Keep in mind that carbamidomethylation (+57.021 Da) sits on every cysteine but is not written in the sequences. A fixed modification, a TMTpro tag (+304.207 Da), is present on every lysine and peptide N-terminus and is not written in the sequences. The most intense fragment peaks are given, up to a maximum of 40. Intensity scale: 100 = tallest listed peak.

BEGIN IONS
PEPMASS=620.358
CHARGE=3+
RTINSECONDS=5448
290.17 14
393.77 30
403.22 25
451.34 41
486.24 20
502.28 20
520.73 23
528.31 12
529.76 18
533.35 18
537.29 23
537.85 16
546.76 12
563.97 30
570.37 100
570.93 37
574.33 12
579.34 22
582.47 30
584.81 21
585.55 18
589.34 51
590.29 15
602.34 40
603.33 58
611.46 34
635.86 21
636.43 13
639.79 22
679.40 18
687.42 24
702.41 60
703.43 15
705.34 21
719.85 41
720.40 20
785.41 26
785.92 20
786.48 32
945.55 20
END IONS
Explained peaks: y2+ = 290.17 | y3+ = 403.22 | b7++ = 486.24 | y4+ = 502.28 | y10-H2O++ = 528.31 | b8++ = 529.76 | b2+ = 533.35 | y10++ = 537.29 | b9-H2O++ = 570.37 | b9++ = 579.34 | y5+ = 589.34 | y5+ M+1 = 590.29 | a3+ = 602.34 | b10++ = 635.86 | b11++ = 679.40 | b4+ = 687.42 | y6+ = 702.41 | y6+ M+1 = 703.43 | b12-H2O++ = 719.85 | b13++ = 785.41 | b5+ = 786.48 | y9+ = 945.55
Proposed peptide: LDPGVQGSVLSVLDR (confident, 99%)
Calculated mass: 1858.0485 Da; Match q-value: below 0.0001; Protein: Thiazole synthase (thiG, A0A291Q5N3); Location: 49-63; Taxon: Streptomyces formicae

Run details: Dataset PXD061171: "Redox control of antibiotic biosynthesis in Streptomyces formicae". The sample was prepared from Streptomyces formicae. Conditions of this sample: material: whole-cell biomass; medium: SFM agar; time: 5 days growth. The proteins underwent trypsin digestion. The fragmentation method was CID, and the measurements were made on Orbitrap Eclipse. Fragments were measured at unit resolution, so match them within 0.5 m/z.